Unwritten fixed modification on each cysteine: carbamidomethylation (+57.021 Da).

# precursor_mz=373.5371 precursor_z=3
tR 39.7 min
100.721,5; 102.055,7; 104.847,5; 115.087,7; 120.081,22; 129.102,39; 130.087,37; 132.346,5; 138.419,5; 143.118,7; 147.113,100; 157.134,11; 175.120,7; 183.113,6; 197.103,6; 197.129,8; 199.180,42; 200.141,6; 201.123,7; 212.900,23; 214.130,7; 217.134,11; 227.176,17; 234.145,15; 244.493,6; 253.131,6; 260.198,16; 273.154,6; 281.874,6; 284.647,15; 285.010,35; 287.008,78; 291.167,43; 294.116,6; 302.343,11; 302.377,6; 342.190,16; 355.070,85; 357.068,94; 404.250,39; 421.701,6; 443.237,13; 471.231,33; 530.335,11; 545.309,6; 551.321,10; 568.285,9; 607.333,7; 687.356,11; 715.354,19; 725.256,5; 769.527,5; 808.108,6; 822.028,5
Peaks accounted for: {"147.113": "y1 +K", "234.145": "y2 +S", "291.167": "y3 +G", "404.250": "y4 +I", "551.321": "y5 +F", "214.130": "b2 +GR", "342.190": "b3 +Q", "471.231": "b4 +E", "568.285": "b5 +P", "284.647": "b5++", "715.354": "b6 +F", "443.237": "b8++ +IG", "129.102": "y1-H2O", "130.087": "y1-NH3", "273.154": "y3-H2O", "197.103": "b2-NH3", "687.356": "a6", "102.055": "immonium E", "120.081": "immonium F"}
Assignment: GRQEPFIGSK (high)
Mods: none; Precursor error: +1.3 ppm; Cleavages seen: 8 of 9; Observed mass: 1117.589 Da

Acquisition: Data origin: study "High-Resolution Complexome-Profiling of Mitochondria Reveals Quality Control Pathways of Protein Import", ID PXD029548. The sample analysed here came from Saccharomyces cerevisiae. Experimental condition: material: isolated mitochondria; extract: digitonin-solubilised protein complexes, blue native gel slice; fraction: gel slice 113. Digestion was done with trypsin. The instrument in this experiment was Orbitrap Exploris 480.